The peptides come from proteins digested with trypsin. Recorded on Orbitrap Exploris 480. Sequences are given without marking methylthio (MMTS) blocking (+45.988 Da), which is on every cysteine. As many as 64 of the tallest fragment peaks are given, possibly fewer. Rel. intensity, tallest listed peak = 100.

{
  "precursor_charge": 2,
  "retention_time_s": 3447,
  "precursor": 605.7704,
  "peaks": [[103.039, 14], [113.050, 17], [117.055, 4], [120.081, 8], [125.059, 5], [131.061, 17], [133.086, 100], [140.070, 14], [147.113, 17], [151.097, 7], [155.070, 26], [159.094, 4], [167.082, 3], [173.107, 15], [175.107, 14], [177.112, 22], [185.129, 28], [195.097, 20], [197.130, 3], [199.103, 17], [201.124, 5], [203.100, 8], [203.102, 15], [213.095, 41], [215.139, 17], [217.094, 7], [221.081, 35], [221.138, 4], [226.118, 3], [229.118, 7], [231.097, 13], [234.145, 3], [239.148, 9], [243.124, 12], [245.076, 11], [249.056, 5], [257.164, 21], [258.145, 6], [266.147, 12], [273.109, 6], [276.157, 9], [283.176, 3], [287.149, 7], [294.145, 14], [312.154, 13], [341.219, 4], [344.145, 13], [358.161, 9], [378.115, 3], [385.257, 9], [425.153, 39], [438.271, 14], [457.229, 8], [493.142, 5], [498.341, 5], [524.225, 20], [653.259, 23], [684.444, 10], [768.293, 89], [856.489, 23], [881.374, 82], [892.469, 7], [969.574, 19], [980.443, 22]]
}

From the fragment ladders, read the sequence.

The precursor is at m/z 605.7704, its charge is 2+, and its neutral mass is 1209.526 Da.

y series from the C-terminal end, starting value H2O + H+ (19.018):
y1 147.113: +128.095 = K
y2 276.157: +129.044 = E
y3 425.153: +148.996 = C(+45.99)
y4 524.225: +99.072 = V
y5 653.259: +129.034 = E
y6 768.293: +115.034 = D
y7 881.374: +113.081 = L/I
y8 980.443: +99.069 = V
The last y ion falls 230.09 short of MH+, which corresponds to a mass that would fit E + T, or M + V

These singly charged ions give only part of the sequence: [gap 230.09]VLDEVCEK. Mass does not tell L from I, so L stands for either.

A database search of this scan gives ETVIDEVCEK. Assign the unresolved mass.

- ET: calculated 230.090, observed 230.09
Whole peptide: calculated 1209.526 Da, measured 1209.526.

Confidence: very high, 99%
Peak annotations: y1 147.11; y2 276.16; y3 425.15; y4 524.23; y5 653.26; y6 768.29; y7 881.37; y8 980.44; b2 231.10; y2-H2O 258.15; b3-H2O 312.15; a2 203.10; internal DEV 344.15; internal IDE 358.16; internal EVC 378.12; internal VIDE 457.23; internal DEVC 493.14